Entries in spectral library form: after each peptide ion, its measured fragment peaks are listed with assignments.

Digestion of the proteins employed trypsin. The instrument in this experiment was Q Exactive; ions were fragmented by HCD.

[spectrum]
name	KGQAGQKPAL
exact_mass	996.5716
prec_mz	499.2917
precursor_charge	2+
m/z  norm. int.  Annotation
70.066  37  immonium P
72.081  24
74.061  14
84.045  11  immonium Q-NH3
84.081  72  immonium K-NH3
86.097  61  immonium L/I
101.071  18  immonium Q
110.072  13
129.102  100
130.086  15
136.076  12
141.102  14
147.113  44
157.133  12
158.092  10
169.097  32  b2-NH3+
175.119  46
186.123  13  b2+
187.143  9
240.134  10
242.150  17
252.133  9
255.145  20
258.145  10
260.197  11
272.172  63
300.191  48  y3+
385.217  9  b4+
385.257  40
398.232  16
419.749  9
433.745  21  b9++
442.751  14
482.277  12
490.786  15
570.299  14  b6+
592.302  11
644.360  12
698.395  36  b7+
869.483  12  y9+
Probability correct: 0.99